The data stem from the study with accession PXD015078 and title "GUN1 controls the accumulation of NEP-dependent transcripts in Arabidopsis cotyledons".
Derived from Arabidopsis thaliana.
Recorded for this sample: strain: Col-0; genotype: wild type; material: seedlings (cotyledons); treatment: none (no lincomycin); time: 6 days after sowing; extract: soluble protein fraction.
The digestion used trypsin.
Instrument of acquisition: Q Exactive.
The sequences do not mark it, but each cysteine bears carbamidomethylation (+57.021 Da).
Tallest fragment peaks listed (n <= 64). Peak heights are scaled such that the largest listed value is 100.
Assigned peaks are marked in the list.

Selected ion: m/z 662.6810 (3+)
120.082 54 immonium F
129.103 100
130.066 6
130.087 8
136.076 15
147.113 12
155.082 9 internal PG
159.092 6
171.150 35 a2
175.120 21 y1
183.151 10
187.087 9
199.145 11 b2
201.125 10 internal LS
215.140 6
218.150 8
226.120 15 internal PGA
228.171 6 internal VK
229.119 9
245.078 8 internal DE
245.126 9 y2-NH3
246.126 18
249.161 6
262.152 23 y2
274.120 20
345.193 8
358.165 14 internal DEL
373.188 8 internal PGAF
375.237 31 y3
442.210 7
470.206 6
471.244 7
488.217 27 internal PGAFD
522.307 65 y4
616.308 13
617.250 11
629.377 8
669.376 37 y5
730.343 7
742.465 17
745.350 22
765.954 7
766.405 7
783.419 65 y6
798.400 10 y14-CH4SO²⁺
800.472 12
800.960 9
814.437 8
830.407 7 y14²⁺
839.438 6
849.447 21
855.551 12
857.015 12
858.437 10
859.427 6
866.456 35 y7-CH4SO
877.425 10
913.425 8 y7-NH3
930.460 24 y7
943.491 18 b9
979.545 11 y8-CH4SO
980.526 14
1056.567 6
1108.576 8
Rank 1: VVKPGAFDELM[Oxidation]NFFLSR
Confidence in the match: very strong
Formula: C92H140N22O25S | Share of listed intensity explained: 53% | Cleavages seen: 10 of 16 | Stretches of unproven order: P4-E9